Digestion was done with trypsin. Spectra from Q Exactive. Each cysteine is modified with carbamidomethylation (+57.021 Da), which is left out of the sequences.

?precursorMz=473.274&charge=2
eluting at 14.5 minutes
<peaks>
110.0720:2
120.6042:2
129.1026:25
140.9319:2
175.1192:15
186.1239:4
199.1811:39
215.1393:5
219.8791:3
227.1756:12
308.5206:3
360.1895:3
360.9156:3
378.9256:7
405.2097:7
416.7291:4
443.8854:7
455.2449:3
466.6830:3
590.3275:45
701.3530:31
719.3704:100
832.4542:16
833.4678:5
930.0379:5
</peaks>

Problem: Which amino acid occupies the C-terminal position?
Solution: R, arginine.

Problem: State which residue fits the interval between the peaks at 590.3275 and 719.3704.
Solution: The spacing of 129.0429 matches glutamate (E), whose residue mass is 129.0426.

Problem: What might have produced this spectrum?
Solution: IIEGKTER (very high, 99%)

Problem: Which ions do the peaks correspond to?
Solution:
175.1192: y1
186.1239: int. GK
199.1811: a2
227.1756: b2
360.1895: y6++
405.2097: y3
416.7291: y7++
590.3275: y5
701.3530: y6-H2O
719.3704: y6
832.4542: y7

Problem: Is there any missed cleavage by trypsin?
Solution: 1, located after K5.